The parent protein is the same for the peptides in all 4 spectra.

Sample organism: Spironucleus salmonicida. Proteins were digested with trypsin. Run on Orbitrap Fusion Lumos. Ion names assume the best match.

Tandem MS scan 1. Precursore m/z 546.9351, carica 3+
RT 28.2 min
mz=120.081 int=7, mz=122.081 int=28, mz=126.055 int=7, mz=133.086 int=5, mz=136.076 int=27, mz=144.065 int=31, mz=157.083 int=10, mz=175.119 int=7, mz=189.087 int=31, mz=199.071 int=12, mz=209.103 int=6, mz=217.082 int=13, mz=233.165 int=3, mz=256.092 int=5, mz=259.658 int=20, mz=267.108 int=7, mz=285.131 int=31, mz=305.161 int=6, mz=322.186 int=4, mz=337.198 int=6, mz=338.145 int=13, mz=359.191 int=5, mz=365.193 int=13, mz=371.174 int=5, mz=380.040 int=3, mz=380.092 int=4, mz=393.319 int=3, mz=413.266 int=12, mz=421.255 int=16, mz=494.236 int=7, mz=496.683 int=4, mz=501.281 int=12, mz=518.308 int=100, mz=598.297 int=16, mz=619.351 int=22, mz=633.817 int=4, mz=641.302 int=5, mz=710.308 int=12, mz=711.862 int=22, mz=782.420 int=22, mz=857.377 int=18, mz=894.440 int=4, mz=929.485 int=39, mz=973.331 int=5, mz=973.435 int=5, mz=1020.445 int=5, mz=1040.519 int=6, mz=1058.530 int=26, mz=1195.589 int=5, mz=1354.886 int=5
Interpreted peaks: 175.12 [y_1], 322.19 [y_2], 421.26 [y_3], 518.31 [y_4], 259.66 [y_4++], 619.35 [y_5], 782.42 [y_6], 929.49 [y_7], 1058.53 [y_8], 1195.59 [y_9], 598.30 [y_9++], 633.82 [y_10++], 711.86 [y_12++], 217.08 [b_2], 710.31 [b_7], 857.38 [b_8], 1020.45 [b_9], 305.16 [y_2-NH3], 501.28 [y_4-NH3], 1040.52 [y_8-H2O], 199.07 [b_2-H2O], 256.09 [b_3-H2O], 189.09 [a_2], 209.10 [internal AH], 267.11 [internal HE], 338.15 [internal AHE], 365.19 [internal GVAH], 120.08 [imm. F], 136.08 [imm. Y]
Candidate sequences:
1) DTGVAHEFYTPVFR, probability 0.99

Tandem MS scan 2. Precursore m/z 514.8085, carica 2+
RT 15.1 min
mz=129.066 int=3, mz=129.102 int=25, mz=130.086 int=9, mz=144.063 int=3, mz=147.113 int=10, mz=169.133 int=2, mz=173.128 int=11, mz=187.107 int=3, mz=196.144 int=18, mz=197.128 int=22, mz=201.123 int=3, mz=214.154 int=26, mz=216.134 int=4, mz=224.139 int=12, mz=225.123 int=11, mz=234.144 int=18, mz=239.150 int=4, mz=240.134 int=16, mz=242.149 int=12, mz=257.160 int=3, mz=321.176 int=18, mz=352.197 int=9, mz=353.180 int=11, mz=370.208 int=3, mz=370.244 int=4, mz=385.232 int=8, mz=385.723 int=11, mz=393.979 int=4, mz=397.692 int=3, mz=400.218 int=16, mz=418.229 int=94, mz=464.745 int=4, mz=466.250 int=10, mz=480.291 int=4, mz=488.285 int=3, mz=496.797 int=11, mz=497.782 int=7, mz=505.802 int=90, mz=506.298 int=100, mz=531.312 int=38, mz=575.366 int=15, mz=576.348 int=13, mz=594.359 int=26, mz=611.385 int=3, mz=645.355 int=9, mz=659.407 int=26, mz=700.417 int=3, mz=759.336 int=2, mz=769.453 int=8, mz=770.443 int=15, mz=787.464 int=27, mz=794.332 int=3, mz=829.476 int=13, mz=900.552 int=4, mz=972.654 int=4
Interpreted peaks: 147.11 [y_1], 234.14 [y_2], 321.18 [y_3], 418.23 [y_4], 531.31 [y_5], 659.41 [y_6], 787.46 [y_7], 900.55 [y_8], 242.15 [b_2], 370.21 [b_3], 611.39 [b_5], 129.10 [y_1-H2O], 130.09 [y_1-NH3], 216.13 [y_2-H2O], 400.22 [y_4-H2O], 769.45 [y_7-H2O], 770.44 [y_7-NH3], 385.23 [y_7-H2O++], 385.72 [y_7-NH3++], 224.14 [b_2-H2O], 225.12 [b_2-NH3], 352.20 [b_3-H2O], 353.18 [b_3-NH3], 480.29 [b_4-H2O], 594.36 [b_5-NH3], 214.15 [a_2], 505.80 [precursor-H2O++], 506.30 [precursor-NH3++], 257.16 [internal QK], 370.24 [internal LQK]
Candidate sequences:
1) QLQKLPSSK, probability 0.99

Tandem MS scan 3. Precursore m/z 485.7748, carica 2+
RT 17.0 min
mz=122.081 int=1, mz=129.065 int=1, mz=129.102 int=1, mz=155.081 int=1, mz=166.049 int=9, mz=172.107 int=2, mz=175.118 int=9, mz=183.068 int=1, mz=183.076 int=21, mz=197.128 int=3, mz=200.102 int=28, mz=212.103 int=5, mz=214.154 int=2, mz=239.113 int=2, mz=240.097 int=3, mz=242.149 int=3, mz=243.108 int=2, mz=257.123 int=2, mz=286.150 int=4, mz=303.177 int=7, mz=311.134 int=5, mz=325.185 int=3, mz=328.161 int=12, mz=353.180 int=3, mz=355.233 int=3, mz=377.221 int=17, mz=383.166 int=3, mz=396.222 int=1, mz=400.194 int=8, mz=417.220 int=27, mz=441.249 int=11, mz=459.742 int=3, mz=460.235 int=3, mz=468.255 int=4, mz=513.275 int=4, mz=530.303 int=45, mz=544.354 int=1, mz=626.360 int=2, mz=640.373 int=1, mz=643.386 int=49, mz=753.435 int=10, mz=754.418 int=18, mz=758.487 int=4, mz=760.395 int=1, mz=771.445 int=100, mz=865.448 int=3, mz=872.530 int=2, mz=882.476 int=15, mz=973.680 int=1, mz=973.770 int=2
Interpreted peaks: 175.12 [y_1], 303.18 [y_2], 417.22 [y_3], 530.30 [y_4], 643.39 [y_5], 771.45 [y_6], 200.10 [b_2], 328.16 [b_3], 441.25 [b_4], 286.15 [y_2-NH3], 400.19 [y_3-NH3], 513.28 [y_4-NH3], 626.36 [y_5-NH3], 754.42 [y_6-NH3], 882.48 [y_7-NH3], 183.08 [b_2-NH3], 311.13 [b_3-NH3], 172.11 [a_2], 214.15 [internal QL-CO], 242.15 [internal QL], 243.11 [internal NQ], 257.12 [internal QQ], 355.23 [internal QLL]
Candidate sequences:
1) AQQLLNQR, probability 0.99

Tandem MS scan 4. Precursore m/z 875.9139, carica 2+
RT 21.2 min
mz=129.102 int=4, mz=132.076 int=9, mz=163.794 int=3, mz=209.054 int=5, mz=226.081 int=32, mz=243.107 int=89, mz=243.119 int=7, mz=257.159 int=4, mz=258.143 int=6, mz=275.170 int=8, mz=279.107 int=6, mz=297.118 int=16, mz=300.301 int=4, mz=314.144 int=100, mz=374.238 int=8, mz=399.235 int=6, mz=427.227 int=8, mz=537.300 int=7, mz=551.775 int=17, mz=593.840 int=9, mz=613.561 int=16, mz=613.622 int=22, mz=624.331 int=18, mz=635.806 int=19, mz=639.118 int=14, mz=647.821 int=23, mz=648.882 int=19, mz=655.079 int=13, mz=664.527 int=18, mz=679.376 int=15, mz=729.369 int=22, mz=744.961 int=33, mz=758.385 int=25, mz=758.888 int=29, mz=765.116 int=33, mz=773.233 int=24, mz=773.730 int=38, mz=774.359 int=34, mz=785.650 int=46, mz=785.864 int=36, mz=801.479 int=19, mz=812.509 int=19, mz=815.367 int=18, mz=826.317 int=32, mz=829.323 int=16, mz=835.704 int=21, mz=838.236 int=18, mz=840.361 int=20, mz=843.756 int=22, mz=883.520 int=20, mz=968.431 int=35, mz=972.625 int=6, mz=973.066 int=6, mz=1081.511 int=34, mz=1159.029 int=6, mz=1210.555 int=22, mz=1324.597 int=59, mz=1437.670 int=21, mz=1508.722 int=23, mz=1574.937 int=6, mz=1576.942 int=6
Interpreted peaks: 275.17 [y_2], 374.24 [y_3], 537.30 [y_4], 624.33 [y_5], 968.43 [y_8], 1081.51 [y_9], 1210.56 [y_10], 1324.60 [y_11], 1437.67 [y_12], 1508.72 [y_13], 243.11 [b_2], 314.14 [b_3], 427.23 [b_4], 129.10 [y_1-H2O], 257.16 [y_2-H2O], 258.14 [y_2-NH3], 226.08 [b_2-NH3], 297.12 [b_3-NH3], 399.24 [a_4]
Candidate sequences:
1) NQAINEIDNDSYVQK, probability 0.99

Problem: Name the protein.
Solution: SNF2 family chromodomain helicase-DNA-binding protein (SS50377_12970, V6M1F1).